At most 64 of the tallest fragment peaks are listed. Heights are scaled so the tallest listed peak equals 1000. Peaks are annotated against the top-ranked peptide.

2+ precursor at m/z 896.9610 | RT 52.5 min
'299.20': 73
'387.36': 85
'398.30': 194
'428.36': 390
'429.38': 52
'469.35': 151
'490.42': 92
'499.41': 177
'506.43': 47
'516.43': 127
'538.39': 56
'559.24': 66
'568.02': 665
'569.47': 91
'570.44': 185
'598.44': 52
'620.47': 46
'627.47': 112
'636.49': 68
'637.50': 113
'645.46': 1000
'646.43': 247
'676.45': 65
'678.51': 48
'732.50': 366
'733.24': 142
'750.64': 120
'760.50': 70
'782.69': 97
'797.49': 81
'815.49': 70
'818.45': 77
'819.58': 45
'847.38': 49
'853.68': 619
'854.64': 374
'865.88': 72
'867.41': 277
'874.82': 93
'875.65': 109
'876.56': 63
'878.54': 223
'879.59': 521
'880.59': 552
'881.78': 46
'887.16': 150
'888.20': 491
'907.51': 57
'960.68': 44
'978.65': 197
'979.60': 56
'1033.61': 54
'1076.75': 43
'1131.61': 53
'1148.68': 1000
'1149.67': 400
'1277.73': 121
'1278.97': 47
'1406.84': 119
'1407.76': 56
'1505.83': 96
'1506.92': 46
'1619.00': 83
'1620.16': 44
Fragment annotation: {"y3 +VIR": 387.36, "y4 +E": 516.43, "y5 +E": 645.46, "y6 +D": 760.50, "y7 +F": 907.51, "y8 +A": 978.65, "y9²⁺ +R": 568.02, "y12²⁺ +TLD": 732.50, "b7": 815.49, "b9 +AF": 1033.61, "b10 +D": 1148.68, "b11 +E": 1277.73, "b12 +E": 1406.84, "b13 +V": 1505.83, "b14 +I": 1619.00, "y4-NH3": 499.41, "y5-H2O": 627.47, "y8-H2O": 960.68, "b7-H2O": 797.49, "b10-NH3": 1131.61, "parent-H2O²⁺": 888.20, "y5 13C": 646.43, "y8 13C": 979.60, "b10 13C": 1149.67, "b12 13C": 1407.76, "b13 13C": 1506.92, "b14 13C": 1620.16}
Assignment: LSETLDRAFDEEVIR (confidence 99%)
Mods: none; Monoisotopic mass: 1791.9003 Da; Share of listed intensity explained: 52%; Backbone bonds with an ion: 10 of 14; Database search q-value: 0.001; Protein: Uncharacterized protein (BAE27_03725, A0A1E7YPW4); Protein's organism: Acidithiobacillus caldus; Precursor neutral mass: 1791.907 Da

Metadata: The material is from Acidithiobacillus caldus. Reference proteome of the acidophilic sulfur-oxidising bacterium Acidithiobacillus caldus grown axenically in continuous culture, part of a biomining project studying planktonic and biofilm cells of single and mixed acidophile cultures on chalcopyrite. Protease for the digest: trypsin. Spectra were recorded on LTQ Orbitrap Elite using CID fragmentation. Fragment masses are of low resolution, good to about 0.5 m/z.